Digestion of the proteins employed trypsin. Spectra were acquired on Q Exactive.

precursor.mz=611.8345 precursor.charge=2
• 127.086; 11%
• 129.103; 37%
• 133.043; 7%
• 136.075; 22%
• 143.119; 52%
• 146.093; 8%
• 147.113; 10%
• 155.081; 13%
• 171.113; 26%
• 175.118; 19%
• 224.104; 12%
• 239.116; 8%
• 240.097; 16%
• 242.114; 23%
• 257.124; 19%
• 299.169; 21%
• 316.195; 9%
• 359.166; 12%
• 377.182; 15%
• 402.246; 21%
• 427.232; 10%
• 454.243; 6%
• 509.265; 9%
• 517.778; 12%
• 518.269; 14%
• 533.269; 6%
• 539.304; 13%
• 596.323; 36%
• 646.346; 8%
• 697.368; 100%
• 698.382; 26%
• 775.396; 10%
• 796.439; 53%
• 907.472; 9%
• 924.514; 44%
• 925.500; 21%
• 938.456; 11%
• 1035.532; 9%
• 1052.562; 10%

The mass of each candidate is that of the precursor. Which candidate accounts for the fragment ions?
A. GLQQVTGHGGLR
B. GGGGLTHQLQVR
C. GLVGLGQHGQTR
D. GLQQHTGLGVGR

Option A: GLQQVTGHGGLR.

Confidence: near certain
Peak identities: 175.118 -> y1; 402.246 -> y4; 539.304 -> y5; 596.323 -> y6; 697.368 -> y7; 796.439 -> y8; 924.514 -> y9; 1052.562 -> y10; 171.113 -> b2; 299.169 -> b3; 427.232 -> b4; 907.472 -> y9-NH3; 454.243 -> y9-NH3^2+; 1035.532 -> y10-NH3; 517.778 -> y10-H2O^2+; 518.269 -> y10-NH3^2+; 509.265 -> b5-NH3; 143.119 -> a2; 257.124 -> internal QQ